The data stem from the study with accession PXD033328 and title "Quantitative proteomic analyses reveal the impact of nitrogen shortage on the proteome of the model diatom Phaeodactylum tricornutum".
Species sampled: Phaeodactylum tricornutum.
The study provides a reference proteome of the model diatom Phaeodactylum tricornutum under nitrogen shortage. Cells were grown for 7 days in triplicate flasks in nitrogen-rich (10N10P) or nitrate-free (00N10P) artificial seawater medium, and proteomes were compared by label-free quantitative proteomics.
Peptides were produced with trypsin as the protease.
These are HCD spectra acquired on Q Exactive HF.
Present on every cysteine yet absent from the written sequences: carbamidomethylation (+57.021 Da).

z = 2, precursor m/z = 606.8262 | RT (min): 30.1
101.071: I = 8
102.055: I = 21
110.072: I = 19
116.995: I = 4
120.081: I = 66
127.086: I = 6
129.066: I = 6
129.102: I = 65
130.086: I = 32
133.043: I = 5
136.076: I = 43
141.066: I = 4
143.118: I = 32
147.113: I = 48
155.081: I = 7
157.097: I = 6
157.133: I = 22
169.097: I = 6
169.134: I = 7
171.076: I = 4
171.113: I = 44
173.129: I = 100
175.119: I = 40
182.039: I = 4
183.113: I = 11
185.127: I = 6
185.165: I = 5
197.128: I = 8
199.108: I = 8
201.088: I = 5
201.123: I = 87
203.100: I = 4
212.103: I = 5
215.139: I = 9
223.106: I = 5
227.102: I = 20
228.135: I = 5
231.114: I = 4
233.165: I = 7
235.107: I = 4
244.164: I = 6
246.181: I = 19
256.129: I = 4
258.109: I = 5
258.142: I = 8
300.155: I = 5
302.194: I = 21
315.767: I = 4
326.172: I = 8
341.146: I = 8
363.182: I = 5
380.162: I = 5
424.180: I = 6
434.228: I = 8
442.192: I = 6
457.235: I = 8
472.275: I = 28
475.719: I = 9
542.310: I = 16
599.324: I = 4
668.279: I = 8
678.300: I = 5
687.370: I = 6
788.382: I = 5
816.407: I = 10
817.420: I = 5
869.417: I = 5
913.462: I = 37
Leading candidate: SIVPENTPEVK
Conf.: firm
Mods: none
Elemental formula: C53H89N13O19
Monoisotopic mass: 1211.6398 Da
Precursor error: -1.6 ppm
Explained intensity: 47%
Bonds covered: 7 of 10
From protein: SET domain-containing protein (PTTT1_LOCUS2480, A0A8J9RY90)
Location: 1167-1177
Taxon: Phaeodactylum tricornutum
Precursor neutral mass: 1211.638 Da
Peak annotations: 173.13 a2 | 201.12 b2 | 129.10 y1-H2O | 147.11 y1 | 913.46 y8 | 130.09 y1-NH3 | 472.28 y4 | 102.06 immonium E | 246.18 y2 | 183.11 b2-H2O | 816.41 y7 | 326.17 internal-VPE | 457.24 y8²⁺ | 341.15 internal-PEN | 687.37 y6 | 442.19 internal-PENT